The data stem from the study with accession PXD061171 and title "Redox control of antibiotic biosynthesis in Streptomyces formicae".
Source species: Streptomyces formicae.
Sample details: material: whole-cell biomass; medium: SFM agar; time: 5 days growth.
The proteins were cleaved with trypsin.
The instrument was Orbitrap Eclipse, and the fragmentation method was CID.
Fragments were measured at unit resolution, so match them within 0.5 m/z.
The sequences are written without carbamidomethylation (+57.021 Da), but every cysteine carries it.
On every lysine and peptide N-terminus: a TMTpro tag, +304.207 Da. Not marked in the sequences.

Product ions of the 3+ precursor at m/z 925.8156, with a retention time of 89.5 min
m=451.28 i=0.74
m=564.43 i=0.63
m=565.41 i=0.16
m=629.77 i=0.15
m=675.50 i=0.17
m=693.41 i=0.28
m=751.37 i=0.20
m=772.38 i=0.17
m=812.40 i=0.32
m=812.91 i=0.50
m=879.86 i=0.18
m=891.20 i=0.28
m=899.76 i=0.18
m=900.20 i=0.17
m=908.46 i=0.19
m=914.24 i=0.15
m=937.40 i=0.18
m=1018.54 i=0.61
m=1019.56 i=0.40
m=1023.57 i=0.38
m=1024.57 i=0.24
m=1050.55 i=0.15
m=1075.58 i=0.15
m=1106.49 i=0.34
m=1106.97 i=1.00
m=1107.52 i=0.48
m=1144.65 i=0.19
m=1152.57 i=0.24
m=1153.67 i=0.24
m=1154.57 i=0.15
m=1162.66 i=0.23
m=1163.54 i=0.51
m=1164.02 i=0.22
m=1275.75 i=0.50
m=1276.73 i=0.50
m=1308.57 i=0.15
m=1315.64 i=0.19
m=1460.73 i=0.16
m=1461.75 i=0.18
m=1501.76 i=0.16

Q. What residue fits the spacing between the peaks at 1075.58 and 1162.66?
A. The gap amounts to 87.08; the matching residue is serine (S) at residue mass 87.03.

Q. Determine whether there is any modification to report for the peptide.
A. No.

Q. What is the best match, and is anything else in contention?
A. IAWDEVGSLGQYESDQELK [very strong]

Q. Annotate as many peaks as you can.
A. y1 (451.28) | y2 (564.43) | y2 isotope (565.41) | b3 (675.50) | y3 (693.41) | y10 2+ (751.37) | b4-H2O (772.38) | b12 2+ (812.91) | y13 2+ (879.86) | b6 (1018.54) | b6 isotope (1019.56) | y6 (1023.57) | y6 isotope (1024.57) | b7 (1075.58) | b17 2+ (1106.97) | y7 (1152.57) | b8 (1162.66) | b18 2+ (1163.54) | b9 (1275.75) | b9 isotope (1276.73) | y8 (1315.64) | b11 (1460.73) | b11 isotope (1461.75)

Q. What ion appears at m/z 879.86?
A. m/z 879.86 represents y13 2+, namely the last 13 residues (GSLGQYESDQELK), charge 2+.

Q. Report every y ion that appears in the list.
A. y1, y2, y3, y6, y7, y8, y10 and y13.

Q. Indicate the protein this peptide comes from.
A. Putative endonuclease (KY5_4203c, A0A291QBY8), residues 257 to 275.